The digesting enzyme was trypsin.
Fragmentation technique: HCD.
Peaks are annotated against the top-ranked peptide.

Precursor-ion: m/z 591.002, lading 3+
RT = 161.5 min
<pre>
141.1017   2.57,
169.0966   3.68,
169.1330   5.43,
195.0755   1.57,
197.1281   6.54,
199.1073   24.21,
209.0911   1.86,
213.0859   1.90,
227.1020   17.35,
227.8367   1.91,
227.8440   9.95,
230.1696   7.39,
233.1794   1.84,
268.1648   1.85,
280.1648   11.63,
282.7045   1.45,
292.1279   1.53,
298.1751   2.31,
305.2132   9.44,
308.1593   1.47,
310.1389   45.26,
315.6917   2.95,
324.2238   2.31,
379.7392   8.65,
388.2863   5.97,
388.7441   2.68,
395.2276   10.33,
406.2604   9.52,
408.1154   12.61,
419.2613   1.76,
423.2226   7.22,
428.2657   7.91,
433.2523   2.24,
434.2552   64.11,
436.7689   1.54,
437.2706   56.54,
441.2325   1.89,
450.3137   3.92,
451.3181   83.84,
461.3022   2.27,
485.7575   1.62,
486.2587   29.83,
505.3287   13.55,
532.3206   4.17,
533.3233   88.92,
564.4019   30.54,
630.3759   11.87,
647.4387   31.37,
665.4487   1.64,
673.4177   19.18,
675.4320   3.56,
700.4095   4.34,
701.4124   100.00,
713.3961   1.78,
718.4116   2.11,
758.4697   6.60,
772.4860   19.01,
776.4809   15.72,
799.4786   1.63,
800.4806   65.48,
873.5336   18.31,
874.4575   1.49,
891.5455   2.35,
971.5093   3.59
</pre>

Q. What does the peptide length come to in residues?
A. Residues: 10.

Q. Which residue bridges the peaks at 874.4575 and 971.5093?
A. The gap comes to 97.0518. The residue that fits is proline (P), residue mass 97.0528.

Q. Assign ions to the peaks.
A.
451.3181,y1
564.4019,y2
282.7045,y2++
874.4575,y4
971.5093,y5
486.2587,y5++
434.2552,b1
533.3233,b2
630.3759,b3
701.4124,b4
800.4806,b5
647.4387,y3-H3PO4
324.2238,y3-H3PO4++
776.4809,y4-H3PO4
388.7441,y4-H3PO4++
873.5336,y5-H3PO4
437.2706,y5-H3PO4++
406.2604,a1
505.3287,a2
673.4177,a4
772.4860,a5
141.1017,internal PA-CO
169.0966,internal PA
169.1330,internal VP-CO
197.1281,internal VP
199.1073,internal PE-CO
209.0911,internal PE-H2O
227.1020,internal PE
268.1648,internal VPA
408.1154,internal PET[+79.9663]
305.2132,tag ion

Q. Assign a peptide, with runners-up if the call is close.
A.
1) [+304.2071]-EVPAVPET[+79.9663]LK[+304.2071] - 99%

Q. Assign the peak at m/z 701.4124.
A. The ion observed at m/z 701.4124 is b4. It represents the first 4 residues (EVPA), charge 1+.

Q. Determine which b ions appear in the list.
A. b1, b2, b3, b4 and b5.

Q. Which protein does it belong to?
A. Large ribosomal subunit protein uL30 (RPL7, P18124), residues 10 to 19.

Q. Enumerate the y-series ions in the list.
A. y1, y2, y4 and y5.